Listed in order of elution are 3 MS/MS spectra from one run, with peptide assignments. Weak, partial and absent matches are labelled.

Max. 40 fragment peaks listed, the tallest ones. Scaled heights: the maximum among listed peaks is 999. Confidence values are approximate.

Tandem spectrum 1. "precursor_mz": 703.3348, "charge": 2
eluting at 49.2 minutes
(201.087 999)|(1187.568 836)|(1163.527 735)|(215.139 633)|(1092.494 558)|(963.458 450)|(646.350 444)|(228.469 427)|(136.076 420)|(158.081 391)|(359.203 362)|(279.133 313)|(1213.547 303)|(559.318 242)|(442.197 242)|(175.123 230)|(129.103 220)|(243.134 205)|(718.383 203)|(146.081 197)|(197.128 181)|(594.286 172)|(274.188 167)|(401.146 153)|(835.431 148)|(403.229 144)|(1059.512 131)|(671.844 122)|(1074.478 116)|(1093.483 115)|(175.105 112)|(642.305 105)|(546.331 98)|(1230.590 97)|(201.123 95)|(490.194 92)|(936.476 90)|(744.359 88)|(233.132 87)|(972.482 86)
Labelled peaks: {"y2 +VR": 274.188, "y3 +E": 403.229, "y5 +GV": 559.318, "y6 +S": 646.350, "y9 +D[Dehydrated]GY": 963.458, "y10 +E": 1092.494, "y11 +A": 1163.527, "b2 +EL": 243.134, "y10-H2O": 1074.478, "b12-H2O": 1213.547, "a2": 215.139, "internal AE": 201.087, "immonium Y": 136.076}
Sequence: ELAED[Dehydrated]GYSGVEVR (probable, 85%)
Monoisotopic mass: 1404.6521 Da
Source protein: Small ribosomal subunit protein uS3 (RPS3, P23396)
Precursor neutral mass: 1404.655 Da

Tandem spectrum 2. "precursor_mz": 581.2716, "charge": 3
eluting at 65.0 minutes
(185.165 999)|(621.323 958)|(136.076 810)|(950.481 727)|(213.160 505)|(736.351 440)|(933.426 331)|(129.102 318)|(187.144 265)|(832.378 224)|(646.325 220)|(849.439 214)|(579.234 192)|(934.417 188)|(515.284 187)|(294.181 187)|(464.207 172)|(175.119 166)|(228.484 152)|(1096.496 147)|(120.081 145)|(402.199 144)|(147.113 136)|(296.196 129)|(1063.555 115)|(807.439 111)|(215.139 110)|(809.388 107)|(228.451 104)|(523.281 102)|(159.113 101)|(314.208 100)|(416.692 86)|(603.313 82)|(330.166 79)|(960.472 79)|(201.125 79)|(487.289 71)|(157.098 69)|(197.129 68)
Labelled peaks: {"y1 +R": 175.119, "y3 +CW": 464.207, "y4 +D": 579.234, "y7 +GT[Dehydrated]L": 832.378, "y7^2": 416.692, "y8 +T": 933.426, "y9 +Y": 1096.496, "b4": 402.199, "b5 +I": 515.284, "b6 +M": 646.325, "b7 +Y": 809.388, "a5": 487.289, "internal TDI": 330.166, "immonium Y": 136.076}
Sequence: KGTDIMYTGT[Dehydrated]LDCWR (favoured, 80%)
Precursor neutral mass: 1740.793 Da

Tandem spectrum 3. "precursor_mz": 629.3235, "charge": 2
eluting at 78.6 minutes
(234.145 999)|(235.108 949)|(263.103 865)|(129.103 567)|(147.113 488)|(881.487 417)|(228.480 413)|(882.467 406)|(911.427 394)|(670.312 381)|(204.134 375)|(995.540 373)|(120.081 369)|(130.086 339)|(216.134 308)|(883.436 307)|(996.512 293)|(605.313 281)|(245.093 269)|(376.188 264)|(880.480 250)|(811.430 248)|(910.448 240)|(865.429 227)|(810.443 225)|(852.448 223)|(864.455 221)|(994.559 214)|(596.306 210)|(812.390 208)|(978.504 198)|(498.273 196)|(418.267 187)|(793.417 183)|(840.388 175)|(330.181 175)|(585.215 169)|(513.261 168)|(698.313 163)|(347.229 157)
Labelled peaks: nothing assigned
Sequence: no reliable match
Precursor neutral mass: 1256.632 Da

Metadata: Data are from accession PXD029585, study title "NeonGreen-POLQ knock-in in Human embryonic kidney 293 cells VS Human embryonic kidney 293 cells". Sample species: Homo sapiens. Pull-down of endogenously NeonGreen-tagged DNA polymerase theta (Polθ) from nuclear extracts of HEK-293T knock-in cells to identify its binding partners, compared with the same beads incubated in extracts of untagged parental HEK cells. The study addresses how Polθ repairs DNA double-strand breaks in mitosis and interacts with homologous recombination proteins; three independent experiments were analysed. Recorded for this sample: strain: HEK-293T; material: nuclear extract; extract: mNeonGreen-Trap immunoprecipitation. The proteins were cleaved with trypsin. Data were collected with HCD fragmentation on Orbitrap Exploris 480.